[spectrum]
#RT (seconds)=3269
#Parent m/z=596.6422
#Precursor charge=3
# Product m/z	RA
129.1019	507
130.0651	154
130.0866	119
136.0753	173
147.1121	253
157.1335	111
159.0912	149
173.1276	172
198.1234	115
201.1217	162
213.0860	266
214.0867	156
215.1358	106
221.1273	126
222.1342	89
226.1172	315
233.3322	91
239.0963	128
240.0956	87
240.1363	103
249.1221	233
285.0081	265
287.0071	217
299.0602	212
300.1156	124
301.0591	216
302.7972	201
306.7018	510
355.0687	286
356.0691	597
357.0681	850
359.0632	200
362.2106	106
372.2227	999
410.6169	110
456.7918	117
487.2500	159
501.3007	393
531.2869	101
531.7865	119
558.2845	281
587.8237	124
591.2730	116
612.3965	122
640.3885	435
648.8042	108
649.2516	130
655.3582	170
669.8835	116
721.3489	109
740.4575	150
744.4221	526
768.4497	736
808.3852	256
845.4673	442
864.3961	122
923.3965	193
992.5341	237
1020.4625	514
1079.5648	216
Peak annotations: 147.1121 y1, 372.2227 y3, 487.2500 y4, 558.2845 y5, 721.3489 y6, 808.3852 y7, 923.3965 y8, 1020.4625 y9, 640.3885 b5, 768.4497 b6, 129.1019 y1-H2O, 130.0866 y1-NH3, 157.1335 a2, 612.3965 a5, 740.4575 a6, 300.1156 internal PDS, 136.0753 Imm-Y, 159.0912 Imm-W
Peptide: LARWLQPDSYADPQK
Confidence: 99%
Mods: none | Theoretical neutral mass: 1786.9002 Da | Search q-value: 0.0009 | Protein's organism: Mus musculus

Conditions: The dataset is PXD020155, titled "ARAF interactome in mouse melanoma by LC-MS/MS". Sample: Mus musculus. Conditions of this sample: strain: NRAS-mutated mouse melanoma cells; material: cultured melanoma cells; medium: HAM F-12 with 10% fetal bovine serum; extract: anti-ARAF immunoprecipitation, on-bead tryptic digest. The protease used was trypsin. Setup: Q Exactive HF-X, HCD.